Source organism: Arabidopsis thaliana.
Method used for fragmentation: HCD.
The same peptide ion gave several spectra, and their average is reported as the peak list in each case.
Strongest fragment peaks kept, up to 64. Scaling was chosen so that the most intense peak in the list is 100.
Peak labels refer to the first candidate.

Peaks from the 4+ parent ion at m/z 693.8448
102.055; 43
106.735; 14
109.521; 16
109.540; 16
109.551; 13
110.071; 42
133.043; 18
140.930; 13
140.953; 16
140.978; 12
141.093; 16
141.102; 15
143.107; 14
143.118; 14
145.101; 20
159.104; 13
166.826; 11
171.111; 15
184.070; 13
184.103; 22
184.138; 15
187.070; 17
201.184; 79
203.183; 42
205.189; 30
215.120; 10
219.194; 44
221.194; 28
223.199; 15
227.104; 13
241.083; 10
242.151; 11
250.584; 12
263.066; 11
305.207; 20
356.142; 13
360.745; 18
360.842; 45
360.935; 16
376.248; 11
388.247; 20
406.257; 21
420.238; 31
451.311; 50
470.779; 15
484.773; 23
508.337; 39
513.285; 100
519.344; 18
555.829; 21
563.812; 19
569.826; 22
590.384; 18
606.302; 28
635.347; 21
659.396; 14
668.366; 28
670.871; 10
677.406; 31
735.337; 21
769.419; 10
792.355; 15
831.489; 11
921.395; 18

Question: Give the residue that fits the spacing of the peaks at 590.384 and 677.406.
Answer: Gap: 87.022 | Match: serine (S) | Residue mass: 87.032

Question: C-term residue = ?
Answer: Lysine, written K.

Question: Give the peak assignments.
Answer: y1 = 451.311, y2 = 508.337, y3 = 668.366, y4 = 769.419, b1 = 406.257, b2 = 519.344, b3 = 590.384, b4 = 677.406, b6 = 831.489, b7 2+ = 484.773, b8 2+ = 513.285, b9 2+ = 569.826, b10 2+ = 635.347, b11 2+ = 670.871, b4-H2O = 659.396, imm(E) = 102.055, imm(H) = 110.071, imm(C(cam)) = 133.043, cleaved tag = 305.207

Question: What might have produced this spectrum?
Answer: (+304.21)-TIASPGHGIMAM(+15.99)DESNATC(+57.02)GK(+304.21)
Match confidence: secure
Other contenders: none close

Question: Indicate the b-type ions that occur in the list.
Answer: b1, b2, b3, b4, b6, b7, b8, b9, b10 and b11.